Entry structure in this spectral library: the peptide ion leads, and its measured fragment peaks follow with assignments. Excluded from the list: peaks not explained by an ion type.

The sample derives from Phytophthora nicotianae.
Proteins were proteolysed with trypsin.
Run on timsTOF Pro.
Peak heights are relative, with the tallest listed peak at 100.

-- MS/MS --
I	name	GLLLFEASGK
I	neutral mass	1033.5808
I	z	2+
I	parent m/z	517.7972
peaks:
284.197 = 6 b3
291.167 = 4 y3
344.193 = 1 y4-H2O
369.289 = 2 a4
397.289 = 4 b4
432.749 = 2 y8++
491.250 = 14 y5
509.291 = 2 parent-NH3++
544.344 = 1 b5
620.303 = 1 y6-H2O
638.319 = 100 y6
733.389 = 2 y7-H2O
751.403 = 77 y7
864.490 = 49 y8
Posterior probability: 99%

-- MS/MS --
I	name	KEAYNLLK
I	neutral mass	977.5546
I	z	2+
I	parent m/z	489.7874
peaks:
260.200 = 3 y2
278.115 = 3 internal YN
349.155 = 3 internal AYN
373.287 = 2 y3
462.238 = 11 internal AYNL
487.328 = 3 y4
589.262 = 24 b5-NH3
606.292 = 20 b5
650.389 = 26 y5
701.375 = 3 b6-H2O
702.348 = 12 b6-NH3
719.377 = 36 b6
721.425 = 46 y6
804.465 = 7 a7
815.430 = 9 b7-NH3
832.462 = 23 b7
850.471 = 76 y7
978.568 = 100 parent
Posterior probability: 99%